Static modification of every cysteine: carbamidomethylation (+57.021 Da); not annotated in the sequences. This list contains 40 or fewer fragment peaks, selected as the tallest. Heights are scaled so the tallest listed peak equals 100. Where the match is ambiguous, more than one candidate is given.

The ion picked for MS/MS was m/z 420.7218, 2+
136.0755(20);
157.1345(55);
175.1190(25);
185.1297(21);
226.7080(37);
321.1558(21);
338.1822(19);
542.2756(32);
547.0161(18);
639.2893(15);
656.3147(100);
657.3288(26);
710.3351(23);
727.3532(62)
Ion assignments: 175.1190 y1 +R | 338.1822 y2 +Y | 542.2756 y4 +GF | 656.3147 y5 +N | 727.3532 y6 +A | 185.1297 b2 +LA | 321.1558 y2-17 | 639.2893 y5-17 | 157.1345 a2 | 136.0755 Imm-Y
Putative peptide: LANGFYR
Chance of being right: 99%
Other possibilities: none
Formula: C39H57N11O10 | Monoisotopic mass: 839.4290 Da | Bond coverage: 5 of 6 | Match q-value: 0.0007 | Protein match: DNA repair protein complementing XP-C cells (XPC, Q01831) | Protein positions: 214-220 | Organism: Homo sapiens | Observed mass: 839.429 Da | Peptide ends: one end was not made by the enzyme

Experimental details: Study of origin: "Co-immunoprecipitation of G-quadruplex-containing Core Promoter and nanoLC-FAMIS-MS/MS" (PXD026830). Source organism: Homo sapiens. The study asks how G-quadruplex structures in core promoter DNA influence transcription by identifying nuclear proteins that bind a biotin-labeled G4-forming core promoter DNA. Pull-downs with HEK293T nuclear extract were done with or without the G4-stabilizing ligand TMPyP4 (20 µM). Recorded for this sample: strain: HEK293T; material: nuclear extract; extract: pull-down with biotinylated G4-containing core promoter DNA; treatment: vehicle (DMSO). Proteins were digested with trypsin. The measurements used Orbitrap Exploris 480 as the mass spectrometer and HCD for fragmentation.